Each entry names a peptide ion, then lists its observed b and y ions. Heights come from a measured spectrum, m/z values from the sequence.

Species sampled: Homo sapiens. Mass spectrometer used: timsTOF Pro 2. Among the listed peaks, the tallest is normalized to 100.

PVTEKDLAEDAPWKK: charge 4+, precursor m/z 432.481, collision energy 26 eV
(275.208, 54.1) [y2]
(279.674, 100.0) [y4^2]
(298.176, 33.1) [b3]
(392.216, 100.0) [b7^2]
(427.219, 41.1) [b4]
(427.735, 98.4) [b8^2]
(437.227, 33.9) [y7^2]
(461.287, 37.1) [y3]
(492.256, 19.4) [b9^2]
(555.314, 9.7) [b5]
(558.340, 32.3) [y4]
(629.377, 46.0) [y5]
(650.848, 40.3) [y11^2]
(670.341, 39.5) [b6]
(815.428, 19.4) [y14^2]
(854.462, 18.5) [b8]
(873.446, 22.6) [y7]

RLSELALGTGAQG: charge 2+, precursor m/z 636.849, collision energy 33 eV
(357.224, 19.2) [b3]
(486.267, 92.3) [b4]
(490.226, 23.1) [y6]
(670.388, 100.0) [b6]
(783.472, 19.2) [b7]
(840.494, 61.5) [b8]
(998.563, 86.5) [b10]
(1069.600, 73.1) [b11]

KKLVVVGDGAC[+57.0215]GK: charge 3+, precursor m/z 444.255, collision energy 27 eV
(284.713, 44.3) [b5^2]
(364.165, 41.5) [y3]
(382.174, 24.4) [y8^2]
(435.202, 33.0) [y4]
(469.350, 26.7) [b4]
(492.223, 33.5) [y5]
(568.418, 100.0) [b5]
(607.250, 14.8) [y6]
(664.272, 98.3) [y7]
(763.340, 49.4) [y8]

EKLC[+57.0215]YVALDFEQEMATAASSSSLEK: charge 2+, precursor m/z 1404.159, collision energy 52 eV
(531.260, 41.2) [b4]
(650.336, 11.3) [y6]
(694.323, 11.3) [b5]
(793.391, 100.0) [b6]
(808.405, 59.8) [y8]
(864.428, 12.4) [b7]
(977.512, 21.7) [b8]
(980.490, 23.7) [y10]
(1092.539, 22.7) [b9]
(1182.567, 26.8) [y12]
(1239.608, 56.7) [b10]
(1311.610, 11.3) [y13]
(1368.650, 21.7) [b11]
(1439.668, 12.4) [y14]

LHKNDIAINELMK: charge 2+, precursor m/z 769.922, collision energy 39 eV
(251.150, 84.0) [b2]
(278.153, 26.6) [y2]
(379.245, 40.4) [b3]
(391.237, 10.6) [y3]
(493.288, 54.2) [b4]
(520.280, 100.0) [y4]
(608.315, 87.3) [b5]
(634.323, 98.9) [y5]
(721.399, 93.6) [b6]
(747.407, 52.1) [y6]
(792.436, 69.1) [b7]
(818.444, 46.8) [y7]
(905.520, 28.7) [b8]
(931.528, 13.8) [y8]
(1046.555, 85.1) [y9]
(1148.606, 35.1) [b10]
(1160.598, 55.3) [y10]
(1261.690, 42.6) [b11]
(1288.693, 68.1) [y11]

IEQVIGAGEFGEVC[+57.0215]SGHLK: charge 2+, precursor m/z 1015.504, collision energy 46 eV
(371.193, 100.0) [b3]
(397.256, 13.4) [y3]
(454.277, 21.0) [y4]
(470.261, 29.4) [b4]
(541.309, 8.4) [y5]
(583.345, 76.5) [b5]
(640.366, 34.4) [b6]
(701.340, 41.2) [y6]
(711.404, 49.6) [b7]
(800.408, 19.3) [y7]
(929.451, 9.2) [y8]
(986.472, 28.6) [y9]
(1044.536, 36.1) [b10]
(1133.541, 42.8) [y10]
(1230.600, 21.0) [b12]
(1319.605, 32.8) [y12]
(1390.642, 29.4) [y13]
(1447.663, 9.2) [y14]
(1560.748, 8.4) [y15]
(1659.816, 26.9) [y16]

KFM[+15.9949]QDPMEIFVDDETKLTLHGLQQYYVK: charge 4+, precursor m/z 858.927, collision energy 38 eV
(276.136, 72.7) [b4^2]
(409.245, 53.2) [y3]
(447.696, 37.7) [b7^2]
(512.217, 96.1) [b8^2]
(551.265, 62.4) [b4]
(568.759, 100.0) [b9^2]
(572.308, 28.6) [y4]
(675.364, 68.8) [y11^2]
(763.344, 15.6) [b6]
(998.531, 33.8) [y8]
(1023.427, 37.7) [b8]
(1026.026, 87.0) [y17^2]
(1075.560, 15.6) [y18^2]
(1135.589, 15.6) [y9]
(1136.511, 32.5) [b9]
(1149.094, 64.9) [y19^2]

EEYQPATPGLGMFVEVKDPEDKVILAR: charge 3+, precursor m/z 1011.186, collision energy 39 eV
(259.092, 33.1) [b2]
(359.240, 38.2) [y3]
(422.156, 15.9) [b3]
(520.809, 24.2) [y9^2]
(550.214, 100.0) [b4]
(647.267, 22.9) [b5]
(691.904, 15.9) [y12^2]
(699.488, 7.0) [y6]
(819.352, 17.8) [b7]
(1107.104, 28.7) [y20^2]
(1157.627, 36.3) [y21^2]
(1193.146, 25.5) [y22^2]
(1241.672, 59.9) [y23^2]
(1305.702, 14.0) [y24^2]
(1387.233, 29.3) [y25^2]

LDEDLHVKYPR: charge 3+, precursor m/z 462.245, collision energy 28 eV
(400.232, 72.1) [y6^2]
(435.235, 19.7) [y3]
(456.774, 34.4) [y7^2]
(514.288, 100.0) [y8^2]
(563.330, 100.0) [y4]
(578.809, 90.2) [y9^2]
(636.323, 44.3) [y10^2]
(662.398, 37.7) [y5]
(799.457, 16.4) [y6]

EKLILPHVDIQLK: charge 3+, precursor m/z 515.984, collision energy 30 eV
(371.229, 86.9) [b3]
(426.751, 73.7) [y7^2]
(475.277, 54.0) [y8^2]
(501.340, 14.5) [y4]
(523.306, 59.2) [b9^2]
(531.819, 43.4) [y9^2]
(616.366, 90.8) [y5]
(700.419, 14.5) [b12^2]
(715.435, 56.6) [y6]
(831.509, 17.1) [b7]
(852.494, 34.2) [y7]
(949.547, 64.5) [y8]
(1062.631, 100.0) [y9]

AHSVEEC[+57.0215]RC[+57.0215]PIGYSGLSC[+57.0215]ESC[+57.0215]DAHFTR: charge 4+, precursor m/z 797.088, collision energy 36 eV
(209.103, 49.6) [b2]
(276.167, 53.9) [y2]
(296.135, 26.5) [b3]
(395.204, 46.1) [b4]
(423.235, 11.1) [y3]
(453.698, 47.0) [y7^2]
(497.214, 100.0) [y8^2]
(524.246, 20.5) [b5]
(560.294, 37.6) [y4]
(561.735, 20.5) [y9^2]
(565.229, 21.4) [b9^2]
(613.756, 31.6) [b10^2]
(631.331, 37.6) [y5]
(641.751, 47.0) [y10^2]
(653.289, 9.4) [b6]
(670.298, 35.0) [b11^2]
(685.267, 22.2) [y11^2]
(746.358, 23.1) [y6]
(770.319, 28.2) [y13^2]
(780.340, 17.9) [b13^2]
(813.835, 75.2) [y14^2]
(852.367, 23.1) [b15^2]
(906.389, 41.9) [y7]
(923.878, 49.6) [y16^2]
(993.421, 71.8) [y8]
(1122.463, 18.8) [y9]
(1140.478, 29.1) [b20^2]
(1187.012, 52.1) [y20^2]
(1267.027, 18.8) [y21^2]
(1278.006, 47.9) [b22^2]
(1282.494, 24.8) [y10]
(1313.525, 22.2) [b23^2]
(1369.526, 23.1) [y11]